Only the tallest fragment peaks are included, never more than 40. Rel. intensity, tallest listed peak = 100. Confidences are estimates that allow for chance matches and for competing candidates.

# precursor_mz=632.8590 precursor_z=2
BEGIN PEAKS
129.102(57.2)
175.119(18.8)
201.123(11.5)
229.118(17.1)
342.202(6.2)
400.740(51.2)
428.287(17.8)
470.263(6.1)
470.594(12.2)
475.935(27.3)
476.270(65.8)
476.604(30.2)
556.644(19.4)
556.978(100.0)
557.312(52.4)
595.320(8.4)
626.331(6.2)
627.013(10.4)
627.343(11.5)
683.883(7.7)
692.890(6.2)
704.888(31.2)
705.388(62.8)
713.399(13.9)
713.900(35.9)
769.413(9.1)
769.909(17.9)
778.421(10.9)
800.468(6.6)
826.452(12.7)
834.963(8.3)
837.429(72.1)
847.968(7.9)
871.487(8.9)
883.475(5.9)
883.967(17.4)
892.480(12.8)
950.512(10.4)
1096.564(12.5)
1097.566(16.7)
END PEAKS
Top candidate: SVKIPFSMSLR
Confidence in the match: 90%
Alternative assignments: n/a
Mods: none | Formula: C57H97N15O15S | Monoisotopic mass: 1263.7009 Da | Precursor mass error: +2.0 ppm | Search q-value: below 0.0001 | Neutral mass: 1263.703 Da
Matched peaks: y1 +R (175.119) | y7 (837.429) | y8 +I (950.512) | b4 (428.287)

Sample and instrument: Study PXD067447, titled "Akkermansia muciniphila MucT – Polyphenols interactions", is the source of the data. organism=Akkermansia muciniphila ATCC BAA-835. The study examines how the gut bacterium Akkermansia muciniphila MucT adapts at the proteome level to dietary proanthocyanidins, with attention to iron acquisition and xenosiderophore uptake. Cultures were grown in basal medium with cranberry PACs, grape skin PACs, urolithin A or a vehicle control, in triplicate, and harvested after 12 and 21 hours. Conditions of this sample: strain: MucT (ATCC BAA-835); material: cells; medium: basal medium; treatment: vehicle control; time: 21 h. Proteolysis was carried out with trypsin. The instrument was Orbitrap Exploris 480, and the fragmentation method was HCD.